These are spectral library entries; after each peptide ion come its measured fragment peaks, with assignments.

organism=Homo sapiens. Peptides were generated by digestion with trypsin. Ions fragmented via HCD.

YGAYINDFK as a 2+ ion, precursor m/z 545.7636
136.08=100 <immonium Y> / 221.09=25 <b2> / 215.14=23 / 129.10=13 <y1-H2O> / 927.46=13 <y8> / 294.18=12 <y2> / 523.25=12 <y4> / 292.13=12 <b3> / 147.11=10 <y1> / 178.05=10
636.33=10 <y5> / 120.08=9 <immonium F> / 799.40=8 <y6> / 426.24=8 / 193.10=7 <a2> / 226.12=7 / 110.07=6 / 506.23=6 <y4-NH3> / 197.13=6 / 265.12=6
249.16=6 / 313.15=5 / 173.09=5 / 119.05=5 / 408.23=5 / 130.09=5 <y1-NH3> / 409.21=5 <y3> / 175.12=4 / 148.08=4 / 277.16=4 <y2-NH3>
870.43=4 <y7> / 286.14=4 / 159.09=3 / 693.36=3 / 207.11=3 / 646.39=3 / 343.16=3 <internal IND> / 324.15=3 / 157.13=3 / 201.12=3
Estimated probability: 0.99

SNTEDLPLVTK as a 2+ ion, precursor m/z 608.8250
557.37=100 <y5> / 202.08=75 <b2> / 785.48=54 <y7> / 248.16=47 <y2> / 129.10=38 <y1-H2O> / 136.08=38 / 110.07=36 / 347.23=31 <y3> / 914.51=31 <y8> / 211.14=30 <internal LP>
157.06=29 / 147.11=28 <y1> / 670.45=27 <y6> / 1015.57=25 <y9> / 310.21=24 <internal PLV> / 115.05=19 / 203.10=18 / 130.09=17 <y1-NH3> / 346.12=17 <internal TED> / 185.06=16 <b2-NH3>
326.17=15 <internal DLP> / 183.15=14 <internal LP-CO> / 120.08=14 / 328.11=14 <internal TED-H2O> / 174.09=13 <a2> / 175.12=12 / 303.13=12 <b3> / 213.09=11 / 133.04=11 / 167.05=10
411.26=10 <internal PLVT> / 285.12=10 <b3-H2O> / 185.09=9 / 460.32=9 / 439.26=9 <internal DLPL> / 257.12=8 / 201.12=8 <internal VT> / 230.15=8 <y2-H2O> / 512.17=8 / 369.14=8
Estimated probability: 0.99

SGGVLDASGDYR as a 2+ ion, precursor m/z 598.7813
129.10=100 / 338.18=88 <y2> / 896.41=82 <y8> / 783.33=66 <y7> / 668.30=65 <y6> / 202.08=63 <b3> / 110.07=56 / 136.08=53 <immonium Y> / 273.15=53 <a4> / 852.51=52
175.12=41 <y1> / 301.15=28 <b4> / 186.12=22 / 851.52=22 / 145.06=17 <b2> / 147.11=15 / 120.08=15 / 283.14=14 <b4-H2O> / 319.16=13 / 201.12=13 <internal LD-CO>
577.27=13 / 159.09=11 / 204.13=11 / 499.74=10 / 255.15=9 / 503.26=9 / 130.09=9 / 158.09=9 <y1-NH3> / 781.36=9 / 229.12=8 <internal LD>
329.19=8 / 171.15=8 / 187.07=8 <internal DA> / 642.38=7 / 260.09=7 <internal SGD> / 155.08=7 / 157.06=7 / 650.32=7 / 270.14=7 / 995.48=7 <y9>
Estimated probability: 0.99